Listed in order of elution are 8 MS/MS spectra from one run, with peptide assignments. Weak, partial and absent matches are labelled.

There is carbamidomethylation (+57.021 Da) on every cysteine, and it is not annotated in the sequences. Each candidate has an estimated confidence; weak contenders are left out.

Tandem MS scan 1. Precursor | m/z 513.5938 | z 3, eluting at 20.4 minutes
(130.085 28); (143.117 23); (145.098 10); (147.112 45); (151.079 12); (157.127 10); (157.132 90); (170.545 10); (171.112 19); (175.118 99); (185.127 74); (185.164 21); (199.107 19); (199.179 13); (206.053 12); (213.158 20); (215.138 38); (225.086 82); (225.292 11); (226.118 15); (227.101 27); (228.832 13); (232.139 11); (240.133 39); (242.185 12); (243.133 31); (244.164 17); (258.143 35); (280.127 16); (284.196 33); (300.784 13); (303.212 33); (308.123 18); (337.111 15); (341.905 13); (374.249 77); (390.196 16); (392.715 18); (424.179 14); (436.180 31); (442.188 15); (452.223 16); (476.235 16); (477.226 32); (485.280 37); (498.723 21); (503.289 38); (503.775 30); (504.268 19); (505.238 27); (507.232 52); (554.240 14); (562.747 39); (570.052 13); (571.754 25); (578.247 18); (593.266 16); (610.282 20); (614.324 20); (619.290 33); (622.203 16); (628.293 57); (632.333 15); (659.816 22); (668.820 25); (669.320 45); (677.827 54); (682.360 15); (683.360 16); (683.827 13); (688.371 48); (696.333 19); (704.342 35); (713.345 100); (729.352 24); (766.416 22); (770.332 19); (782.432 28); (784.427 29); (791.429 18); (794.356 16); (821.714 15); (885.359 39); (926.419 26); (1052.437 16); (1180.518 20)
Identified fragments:
143.117,internal-AV-CO
157.132,a2
171.112,internal-AV
175.118,y1
185.127,b2
185.164,internal-VI-CO
213.158,internal-VI
215.138,internal-IE-CO
240.133,internal-EK-H2O
243.133,internal-IE
258.143,internal-EK
284.196,b3
303.212,y2
374.249,y3
452.223,y11^3
485.280,y4-H2O
503.289,y4
507.232,y8^2
562.747,y9-H2O^2
571.754,y9^2
619.290,y10-H2O^2
628.293,y10^2
668.820,y11-H2O^2
669.320,y11-NH3^2
677.827,y11^2
704.342,y12-H2O^2
713.345,y12^2
770.332,y6
885.359,y7
First choice: IAVIEKDNEEAKR with an aluminium ion in place of three protons (+23.958 Da) (unlocalised)
Assignment confidence: high

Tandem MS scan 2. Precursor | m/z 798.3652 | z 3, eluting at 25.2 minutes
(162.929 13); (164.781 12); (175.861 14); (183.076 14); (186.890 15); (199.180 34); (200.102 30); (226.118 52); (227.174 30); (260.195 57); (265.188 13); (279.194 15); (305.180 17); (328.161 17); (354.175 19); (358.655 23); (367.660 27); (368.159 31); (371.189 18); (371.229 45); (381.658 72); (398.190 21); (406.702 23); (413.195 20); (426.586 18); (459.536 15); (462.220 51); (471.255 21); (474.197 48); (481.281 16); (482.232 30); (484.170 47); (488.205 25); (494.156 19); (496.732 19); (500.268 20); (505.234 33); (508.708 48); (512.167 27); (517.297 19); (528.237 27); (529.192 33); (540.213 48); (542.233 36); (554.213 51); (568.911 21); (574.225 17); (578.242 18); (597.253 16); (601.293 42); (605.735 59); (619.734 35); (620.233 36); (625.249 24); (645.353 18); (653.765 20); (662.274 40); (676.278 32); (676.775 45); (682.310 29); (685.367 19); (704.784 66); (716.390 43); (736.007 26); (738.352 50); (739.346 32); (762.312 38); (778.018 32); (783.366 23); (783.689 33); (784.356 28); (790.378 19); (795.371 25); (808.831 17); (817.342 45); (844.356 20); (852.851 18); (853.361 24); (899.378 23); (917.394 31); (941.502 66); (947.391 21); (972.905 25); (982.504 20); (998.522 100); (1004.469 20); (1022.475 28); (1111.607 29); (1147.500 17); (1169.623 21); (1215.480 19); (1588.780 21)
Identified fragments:
260.195,y2
328.161,internal-QAQ
371.189,internal-QEI
371.229,y3-H2O
381.658,b6^2
471.255,y8^2
474.197,b8^2
484.170,a4
494.156,b4-H2O
500.268,y4-NH3
512.167,b4
517.297,y4
554.213,b9^2
597.253,a5
619.734,b10^2
620.233,b10^2 M+1
625.249,b5
645.353,y5
676.278,b11^2
676.775,b11^2 M+1
682.310,internal-PQAQQE
716.390,y6
762.312,b6
941.502,y8
947.391,b8
First choice: SDRELHGQCMITPQAQQEIK and an aluminium ion in place of three protons (+23.958 Da), position not fixed by the fragments
Assignment confidence: high

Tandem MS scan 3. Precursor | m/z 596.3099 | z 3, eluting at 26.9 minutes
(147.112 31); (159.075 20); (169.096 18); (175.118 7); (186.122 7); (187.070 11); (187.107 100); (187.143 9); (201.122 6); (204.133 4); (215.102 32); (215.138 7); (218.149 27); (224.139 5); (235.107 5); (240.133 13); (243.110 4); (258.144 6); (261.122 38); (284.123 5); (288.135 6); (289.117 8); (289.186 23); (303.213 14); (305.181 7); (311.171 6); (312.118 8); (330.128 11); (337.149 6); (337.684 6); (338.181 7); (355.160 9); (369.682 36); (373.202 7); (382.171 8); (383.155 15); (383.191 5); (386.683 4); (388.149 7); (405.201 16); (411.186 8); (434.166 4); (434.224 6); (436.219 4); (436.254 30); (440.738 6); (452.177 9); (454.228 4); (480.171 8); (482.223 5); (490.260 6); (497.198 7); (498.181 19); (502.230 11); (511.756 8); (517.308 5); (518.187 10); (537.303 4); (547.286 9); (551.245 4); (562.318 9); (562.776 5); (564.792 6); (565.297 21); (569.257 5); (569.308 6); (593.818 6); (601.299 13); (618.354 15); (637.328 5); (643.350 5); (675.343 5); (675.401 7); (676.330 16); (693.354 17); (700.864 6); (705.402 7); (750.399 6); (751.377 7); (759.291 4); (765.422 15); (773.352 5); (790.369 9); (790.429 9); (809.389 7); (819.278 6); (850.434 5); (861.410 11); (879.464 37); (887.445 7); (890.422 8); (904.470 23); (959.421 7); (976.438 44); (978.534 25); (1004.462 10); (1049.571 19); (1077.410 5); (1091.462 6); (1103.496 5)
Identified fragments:
147.112,y1
288.135,b2
303.213,y2
369.682,b6^2
405.201,b7^2
502.230,b4
511.756,b9^2
517.308,y4
593.818,y10^2
601.299,b5
618.354,y5
643.350,y11^2
700.864,y12^2
750.399,y13^2
765.422,y6
809.389,b7
879.464,y7
978.534,y8
1049.571,y9
First choice: [Formyl]-MKVDVHAVNFTVDRK
Assignment confidence: high
Elemental formula: C78H127N23O23S
Precursor mass error: -6.6 ppm
Share of listed intensity explained: 24%

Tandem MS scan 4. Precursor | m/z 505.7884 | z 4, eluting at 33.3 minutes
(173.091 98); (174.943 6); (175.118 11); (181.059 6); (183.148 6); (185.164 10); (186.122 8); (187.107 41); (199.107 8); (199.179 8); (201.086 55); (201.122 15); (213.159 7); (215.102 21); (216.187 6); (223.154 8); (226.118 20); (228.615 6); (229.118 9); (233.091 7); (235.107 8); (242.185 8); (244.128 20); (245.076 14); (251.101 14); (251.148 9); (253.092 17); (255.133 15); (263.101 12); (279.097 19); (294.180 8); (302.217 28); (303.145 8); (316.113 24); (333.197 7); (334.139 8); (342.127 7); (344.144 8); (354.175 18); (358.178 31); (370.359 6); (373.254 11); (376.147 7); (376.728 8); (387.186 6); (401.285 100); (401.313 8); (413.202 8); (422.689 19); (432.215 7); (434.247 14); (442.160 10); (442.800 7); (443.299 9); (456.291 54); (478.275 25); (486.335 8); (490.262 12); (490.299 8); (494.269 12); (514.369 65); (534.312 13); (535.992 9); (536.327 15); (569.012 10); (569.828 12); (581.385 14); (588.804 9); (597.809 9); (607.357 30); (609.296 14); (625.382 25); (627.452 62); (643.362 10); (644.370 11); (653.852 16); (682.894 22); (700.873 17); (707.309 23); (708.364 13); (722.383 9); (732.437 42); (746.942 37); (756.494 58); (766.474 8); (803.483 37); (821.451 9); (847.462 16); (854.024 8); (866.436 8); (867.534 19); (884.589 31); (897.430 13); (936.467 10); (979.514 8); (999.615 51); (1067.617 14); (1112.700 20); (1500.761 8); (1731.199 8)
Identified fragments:
173.091,a2
185.164,internal-VI-CO
186.122,y1-NH3
187.107,internal-DV-CO
201.086,b2
201.122,internal-ID-CO
213.159,internal-VI
215.102,internal-DV
223.154,internal-HI-CO
229.118,internal-ID
242.185,internal-IK
244.128,internal-KD
245.076,internal-ED
251.148,internal-HI
253.092,internal-DH
302.217,y2
316.113,b3
344.144,internal-EDV
401.285,y3
442.800,y7^2
494.269,internal-IKDH
514.369,y4
535.992,y13^3
536.327,y13^3 M+1
569.012,y14^3
607.357,y15^3
625.382,y10^2
627.452,y5
682.894,y11^2
746.942,y12^2
756.494,y6
803.483,y13^2
884.589,y7
999.615,y8
1112.700,y9
First choice: AEDVIKDHIDKELIVVR[Dimethyl]
Assignment confidence: high
Elemental formula: C90H154N24O28
Precursor mass error: -5.9 ppm
Share of listed intensity explained: 56%

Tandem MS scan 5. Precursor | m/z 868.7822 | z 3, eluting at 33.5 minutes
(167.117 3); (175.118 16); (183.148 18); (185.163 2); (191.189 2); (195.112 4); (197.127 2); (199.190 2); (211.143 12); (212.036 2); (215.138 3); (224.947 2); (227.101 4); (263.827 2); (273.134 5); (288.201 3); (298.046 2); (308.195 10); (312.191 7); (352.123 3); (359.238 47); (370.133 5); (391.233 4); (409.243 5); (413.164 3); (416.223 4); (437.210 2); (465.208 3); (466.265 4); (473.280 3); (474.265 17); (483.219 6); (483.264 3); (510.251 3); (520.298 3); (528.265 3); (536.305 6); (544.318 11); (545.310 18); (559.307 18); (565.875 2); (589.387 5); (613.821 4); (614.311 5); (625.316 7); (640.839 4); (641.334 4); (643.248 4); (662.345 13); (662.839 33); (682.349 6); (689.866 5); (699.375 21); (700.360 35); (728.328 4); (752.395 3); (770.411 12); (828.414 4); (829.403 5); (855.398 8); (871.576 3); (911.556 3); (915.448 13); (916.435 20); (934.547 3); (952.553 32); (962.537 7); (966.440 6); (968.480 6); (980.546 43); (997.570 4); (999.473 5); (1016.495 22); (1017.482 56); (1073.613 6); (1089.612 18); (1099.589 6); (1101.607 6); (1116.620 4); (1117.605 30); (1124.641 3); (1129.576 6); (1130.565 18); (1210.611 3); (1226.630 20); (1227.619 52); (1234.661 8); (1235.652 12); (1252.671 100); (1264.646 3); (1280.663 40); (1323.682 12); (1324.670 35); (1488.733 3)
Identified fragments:
167.117,internal-PP-CO
175.118,y1
183.148,internal-PI-CO
195.112,internal-PP
197.127,internal-IT-H2O
211.143,internal-PI
215.138,internal-IT
227.101,internal-EP
288.201,y2
308.195,internal-PPI
312.191,internal-PIT
359.238,y3
370.133,b4-H2O
409.243,internal-PPIT
413.164,internal-PEN[Deamidated]A
474.265,y4
483.219,b5-H2O
528.265,internal-PITSE
559.307,b10^2
614.311,b6
625.316,internal-PPITSE
640.839,b11^2
662.839,y12^2
682.349,y6-H2O
700.360,y6
752.395,b7-H2O
770.411,b7
829.403,y7
916.435,y8
952.553,a9
962.537,b9-H2O
980.546,b9
999.473,y9-H2O
1017.482,y9
1089.612,a10
1099.589,b10-H2O
1117.605,b10
1130.565,y10
1227.619,y11
1252.671,a11
1280.663,b11
1324.670,y12
First choice: EGNSILRPIHYPPITSEPEN[Deamidated]AIR
Assignment confidence: high
Elemental formula: C115H182N32O37
Precursor mass error: -3.7 ppm
Share of listed intensity explained: 71%

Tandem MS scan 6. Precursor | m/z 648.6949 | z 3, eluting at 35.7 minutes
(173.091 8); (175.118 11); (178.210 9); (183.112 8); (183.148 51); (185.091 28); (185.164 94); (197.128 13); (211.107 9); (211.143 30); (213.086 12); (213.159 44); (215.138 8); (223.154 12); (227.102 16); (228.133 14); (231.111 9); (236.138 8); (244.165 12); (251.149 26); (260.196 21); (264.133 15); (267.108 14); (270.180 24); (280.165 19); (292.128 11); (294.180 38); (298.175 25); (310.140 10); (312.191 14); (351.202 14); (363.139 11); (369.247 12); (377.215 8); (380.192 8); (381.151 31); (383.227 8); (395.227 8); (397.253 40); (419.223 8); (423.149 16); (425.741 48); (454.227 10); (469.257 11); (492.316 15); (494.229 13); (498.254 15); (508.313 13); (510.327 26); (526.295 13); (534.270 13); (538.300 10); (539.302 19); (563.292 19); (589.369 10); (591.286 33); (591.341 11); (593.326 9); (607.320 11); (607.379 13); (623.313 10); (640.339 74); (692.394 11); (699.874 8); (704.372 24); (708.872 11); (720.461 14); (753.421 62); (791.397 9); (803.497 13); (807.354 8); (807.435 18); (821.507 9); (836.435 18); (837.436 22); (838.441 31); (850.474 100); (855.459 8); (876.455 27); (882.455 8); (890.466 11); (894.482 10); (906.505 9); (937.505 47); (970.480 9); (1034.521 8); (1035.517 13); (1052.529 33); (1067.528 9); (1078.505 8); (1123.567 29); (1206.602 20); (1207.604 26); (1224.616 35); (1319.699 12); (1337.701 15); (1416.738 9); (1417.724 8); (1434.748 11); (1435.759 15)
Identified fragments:
173.091,internal-TA
183.148,internal-PL-CO
185.091,internal-TT[Dehydrated]
185.164,a2
197.128,internal-LT-H2O
211.143,internal-PL
213.159,b2
215.138,internal-LT
223.154,internal-HL-CO
228.133,internal-IN
251.149,internal-HL
260.196,y2
267.108,internal-EH
280.165,internal-LTT[Dehydrated]-H2O
294.180,internal-T[Dehydrated]PL
298.175,internal-LTT[Dehydrated]
312.191,internal-PLT
363.139,internal-NEH-H2O
377.215,y6^2
380.192,internal-EHL
381.151,internal-NEH
383.227,internal-PLTA
395.227,internal-LTT[Dehydrated]P
397.253,y3
425.741,y7^2
454.227,internal-PINE
469.257,y8^2
492.316,b5-H2O
498.254,internal-PLTAD
510.327,b5
526.295,y4
589.369,b6-H2O
591.286,internal-PINEH
607.379,b6
623.313,y5-NH3
640.339,y5
704.372,internal-PINEHL
708.872,y13-H2O^2
720.461,b7
753.421,y6
803.497,b8-H2O
821.507,b8
850.474,y7
937.505,y8
1034.521,y9-H2O
1052.529,y9
1123.567,y10
1206.602,y11-H2O
1207.604,y11-H2O M+1
1224.616,y11
1319.699,y12-H2O
1337.701,y12
1416.738,y13-H2O
1417.724,y13-NH3
1434.748,y13
1435.759,y13 M+1
First choice: IVLTT[Dehydrated]PLTADSPINEHLK
Assignment confidence: low
Not ruled out: IVLT[Dehydrated]TPLTADSPINEHLK [low]

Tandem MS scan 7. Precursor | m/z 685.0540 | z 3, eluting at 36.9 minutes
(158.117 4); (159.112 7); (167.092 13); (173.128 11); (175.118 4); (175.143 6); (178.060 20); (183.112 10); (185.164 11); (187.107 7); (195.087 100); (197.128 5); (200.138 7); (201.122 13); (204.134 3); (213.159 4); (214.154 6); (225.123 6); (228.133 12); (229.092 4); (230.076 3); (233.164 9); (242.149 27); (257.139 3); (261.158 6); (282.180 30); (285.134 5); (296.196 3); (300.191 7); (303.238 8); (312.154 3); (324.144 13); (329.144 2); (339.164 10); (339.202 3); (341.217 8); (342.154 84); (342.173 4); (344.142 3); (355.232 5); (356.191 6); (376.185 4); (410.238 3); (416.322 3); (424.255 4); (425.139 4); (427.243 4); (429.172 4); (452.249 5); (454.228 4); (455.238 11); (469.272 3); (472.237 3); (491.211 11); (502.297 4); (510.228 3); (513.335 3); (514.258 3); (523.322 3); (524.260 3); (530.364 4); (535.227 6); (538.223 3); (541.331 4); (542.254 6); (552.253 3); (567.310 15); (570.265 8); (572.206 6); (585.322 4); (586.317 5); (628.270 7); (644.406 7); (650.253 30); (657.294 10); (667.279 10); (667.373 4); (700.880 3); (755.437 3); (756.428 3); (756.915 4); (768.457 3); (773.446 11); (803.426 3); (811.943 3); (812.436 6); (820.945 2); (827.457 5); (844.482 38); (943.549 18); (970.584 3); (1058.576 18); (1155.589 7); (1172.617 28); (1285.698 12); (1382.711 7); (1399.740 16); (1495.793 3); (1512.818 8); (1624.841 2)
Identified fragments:
158.117,y1-NH3
173.128,a2
175.143,y1
183.112,b2-H2O
201.122,b2
282.180,b3-H2O
300.191,b3
303.238,y2
329.144,internal-NDV
341.217,internal-VIQ
342.173,internal-NLN
355.232,internal-IQL
356.191,internal-QLN
416.322,y3
429.172,internal-AENN
469.272,internal-IQLN
513.335,y4-NH3
523.322,b5-H2O
530.364,y4
541.331,b5
644.406,y5
755.437,y6-H2O
756.428,y6-NH3
756.915,y13^2
768.457,b7
773.446,y6
811.943,y14-H2O^2
812.436,y14-NH3^2
820.945,y14^2
827.457,y7-NH3
844.482,y7
943.549,y8
1058.576,y9
1155.589,y10-NH3
1172.617,y10
1285.698,y11
1382.711,y12-NH3
1399.740,y12
1495.793,y13-NH3
1512.818,y13
First choice: ISVIQLNLNDVAENNLKK[Dimethyl]
Assignment confidence: high
Elemental formula: C90H157N25O29
Precursor mass error: -8.6 ppm
Share of listed intensity explained: 37%

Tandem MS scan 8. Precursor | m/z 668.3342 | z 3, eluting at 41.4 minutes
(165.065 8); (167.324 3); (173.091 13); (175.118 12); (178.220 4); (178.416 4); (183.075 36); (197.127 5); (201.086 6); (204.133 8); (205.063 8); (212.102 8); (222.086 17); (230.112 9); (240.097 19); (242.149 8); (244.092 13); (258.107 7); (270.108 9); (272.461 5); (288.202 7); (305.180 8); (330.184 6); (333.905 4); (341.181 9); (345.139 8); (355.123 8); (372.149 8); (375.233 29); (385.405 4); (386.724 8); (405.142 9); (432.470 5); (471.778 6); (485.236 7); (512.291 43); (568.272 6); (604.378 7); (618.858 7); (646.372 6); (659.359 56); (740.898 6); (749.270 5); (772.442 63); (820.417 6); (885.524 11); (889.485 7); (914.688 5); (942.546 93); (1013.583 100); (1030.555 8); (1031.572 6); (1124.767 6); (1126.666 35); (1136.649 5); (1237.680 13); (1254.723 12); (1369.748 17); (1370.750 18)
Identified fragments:
173.091,a2
175.118,y1
183.075,b2-H2O
201.086,b2
205.063,internal-GM[Oxidation]
230.112,a3
240.097,b3-H2O
242.149,internal-QL
244.092,internal-QD
258.107,b3
288.202,y2
330.184,y5^2
345.139,internal-TQD
372.149,internal-QDQ
375.233,y3
386.724,y6^2
405.142,b4
471.778,y8^2
485.236,internal-QDQL
512.291,y4
618.858,y11-H2O^2
659.359,y5
740.898,y13-NH3^2
749.270,b7
772.442,y6
885.524,y7
942.546,y8
1013.583,y9
1126.666,y10
1254.723,y11
1369.748,y12
1370.750,y12 M+1
First choice: [Acetyl]-ASGM[Oxidation]TQDQLAGILFHSLR
Assignment confidence: high
Elemental formula: C86H139N25O28S
Precursor mass error: -6.7 ppm
Share of listed intensity explained: 79%

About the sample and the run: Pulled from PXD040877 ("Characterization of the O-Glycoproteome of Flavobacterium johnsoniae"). The sample material stems from Flavobacterium johnsoniae UW101. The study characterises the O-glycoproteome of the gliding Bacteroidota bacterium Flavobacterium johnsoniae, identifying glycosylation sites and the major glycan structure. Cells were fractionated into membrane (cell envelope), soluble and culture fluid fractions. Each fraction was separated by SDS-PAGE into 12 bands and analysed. Sample details: strain: UW101; material: soluble fraction; extract: SDS-PAGE gel bands, trypsin digest. Proteins were digested with trypsin. Instrument | Orbitrap Fusion Lumos.